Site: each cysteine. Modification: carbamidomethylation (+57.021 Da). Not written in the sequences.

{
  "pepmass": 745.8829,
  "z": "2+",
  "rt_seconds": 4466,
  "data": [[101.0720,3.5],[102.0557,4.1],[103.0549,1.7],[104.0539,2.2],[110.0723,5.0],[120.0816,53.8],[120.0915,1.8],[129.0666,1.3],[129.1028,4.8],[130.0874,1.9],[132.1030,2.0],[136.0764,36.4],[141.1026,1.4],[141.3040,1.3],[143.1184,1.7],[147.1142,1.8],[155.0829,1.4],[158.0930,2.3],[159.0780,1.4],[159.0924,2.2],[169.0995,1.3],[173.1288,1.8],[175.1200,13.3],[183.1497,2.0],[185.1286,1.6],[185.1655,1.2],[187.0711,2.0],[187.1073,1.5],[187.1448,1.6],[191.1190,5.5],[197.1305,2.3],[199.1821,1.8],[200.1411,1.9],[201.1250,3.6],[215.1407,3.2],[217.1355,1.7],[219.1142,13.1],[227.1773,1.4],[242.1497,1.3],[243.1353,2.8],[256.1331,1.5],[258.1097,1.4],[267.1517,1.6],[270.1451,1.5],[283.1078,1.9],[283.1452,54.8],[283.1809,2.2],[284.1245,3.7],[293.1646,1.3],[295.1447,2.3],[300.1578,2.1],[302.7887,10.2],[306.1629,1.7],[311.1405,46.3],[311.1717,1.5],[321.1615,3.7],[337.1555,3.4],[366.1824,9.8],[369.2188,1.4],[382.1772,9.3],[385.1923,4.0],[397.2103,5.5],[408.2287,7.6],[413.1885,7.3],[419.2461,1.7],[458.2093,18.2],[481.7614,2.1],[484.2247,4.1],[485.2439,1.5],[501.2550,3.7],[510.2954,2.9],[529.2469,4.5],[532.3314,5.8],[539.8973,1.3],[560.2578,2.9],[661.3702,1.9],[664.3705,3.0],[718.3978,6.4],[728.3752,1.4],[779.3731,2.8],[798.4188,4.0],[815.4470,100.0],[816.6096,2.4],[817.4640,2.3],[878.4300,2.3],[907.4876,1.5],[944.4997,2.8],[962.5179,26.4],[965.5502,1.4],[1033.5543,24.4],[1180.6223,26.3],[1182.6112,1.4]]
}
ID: FYFAFPGEILMR
Assignment confidence: 99%
Chemical formula: C74H103N15O16S
Theoretical neutral mass: 1489.7428 Da
Explained intensity: 80%
Backbone bonds with an ion: 10 of 11
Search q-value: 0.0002
Observed mass: 1489.751 Da
Residues whose order the peaks leave open: F1-Y2
Fragment annotation: y1 (175.1200) | y2 (306.1629) | y3 (419.2461) | y4 (532.3314) | y5 (661.3702) | y6 (718.3978) | y7 (815.4470) | y7 2+ (408.2287) | y8 (962.5179) | y8 2+ (481.7614) | y9 (1033.5543) | y10 (1180.6223) | b2 (311.1405) | b3 (458.2093) | b4 (529.2469) | y1-NH3 (158.0930) | y7-NH3 (798.4188) | y8-H2O (944.4997) | a2 (283.1452) | a4 (501.2550) | int PG (155.0829) | int GE-CO (159.0780) | int GE (187.0711) | int FA-CO (191.1190) | int IL-CO (199.1821) | int EI-CO (215.1407) | int FA (219.1142) | int IL (227.1773) | int EI (243.1353) | int PGE (284.1245) | int GEI (300.1578) | int FAF (366.1824) | int YFA (382.1772) | int PGEI (397.2103) | int PGEIL (510.2954) | immonium E (102.0557) | immonium M (104.0539) | immonium F (120.0816) | immonium Y (136.0764)

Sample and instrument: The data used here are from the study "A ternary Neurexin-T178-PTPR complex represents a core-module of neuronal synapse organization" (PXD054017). Organisms in this study: Mus musculus and Rattus norvegicus. Digested with trypsin. Fragmentation by HCD.